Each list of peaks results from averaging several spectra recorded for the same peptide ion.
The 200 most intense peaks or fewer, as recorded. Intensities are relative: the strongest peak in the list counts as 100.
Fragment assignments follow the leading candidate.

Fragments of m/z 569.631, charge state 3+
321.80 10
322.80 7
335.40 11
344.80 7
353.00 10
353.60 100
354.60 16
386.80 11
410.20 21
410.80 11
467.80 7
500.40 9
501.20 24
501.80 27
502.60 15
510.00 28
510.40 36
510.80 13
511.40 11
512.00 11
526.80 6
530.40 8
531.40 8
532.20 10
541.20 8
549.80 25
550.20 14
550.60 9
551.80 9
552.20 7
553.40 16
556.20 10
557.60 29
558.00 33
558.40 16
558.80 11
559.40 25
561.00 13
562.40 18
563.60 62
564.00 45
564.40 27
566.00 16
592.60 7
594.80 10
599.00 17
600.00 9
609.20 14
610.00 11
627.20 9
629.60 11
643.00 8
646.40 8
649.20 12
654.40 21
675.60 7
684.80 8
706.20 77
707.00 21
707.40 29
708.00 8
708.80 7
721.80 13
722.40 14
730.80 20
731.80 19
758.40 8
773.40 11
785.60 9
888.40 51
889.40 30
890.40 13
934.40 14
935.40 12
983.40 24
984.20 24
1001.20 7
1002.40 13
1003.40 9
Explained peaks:
* 510.40 = y4
* 609.20 = y5
* 706.20 = y6
* 353.60 = y6²⁺
* 934.40 = y8
* 467.80 = y8²⁺
* 730.80 = y12²⁺
* 773.40 = b6
* 888.40 = b7
* 501.20 = b8²⁺
* 549.80 = b9²⁺
* 643.00 = b11²⁺
* 410.20 = b3 or y7²⁺
* 563.60 = parent-H2O³⁺
* 889.40 = b7 13C
Likeliest peptide: VFYYTVDLPVSTFR (99%)
Monoisotopic mass: 1705.8716 Da
Share of listed intensity explained: 36%
Cleavages seen: 7 of 13

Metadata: Source organism: Danio rerio. Note that fragmentation was by CID. MS2 resolution: low (0.5 m/z tolerance).